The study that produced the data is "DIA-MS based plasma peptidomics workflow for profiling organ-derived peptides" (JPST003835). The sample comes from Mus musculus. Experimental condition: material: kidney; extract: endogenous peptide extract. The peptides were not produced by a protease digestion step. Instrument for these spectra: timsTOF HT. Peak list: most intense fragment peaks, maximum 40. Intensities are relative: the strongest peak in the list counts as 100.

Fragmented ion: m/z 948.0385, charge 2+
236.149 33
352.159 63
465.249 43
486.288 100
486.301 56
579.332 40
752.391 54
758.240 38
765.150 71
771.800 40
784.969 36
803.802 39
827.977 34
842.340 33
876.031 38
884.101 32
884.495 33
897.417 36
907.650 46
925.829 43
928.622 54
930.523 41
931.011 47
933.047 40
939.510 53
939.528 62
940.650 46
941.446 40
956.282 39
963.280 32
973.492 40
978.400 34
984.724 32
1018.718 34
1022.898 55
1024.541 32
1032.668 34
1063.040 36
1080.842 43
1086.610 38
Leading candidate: HVDLIEKLLNYAPLEK
P(correct): 60%
Fragment assignments: b3 = 352.159 | b4 = 465.249 | y4 = 486.288 | b10-H2O++ = 579.332 | b8-H2O = 930.523 | parent-NH3++ = 939.528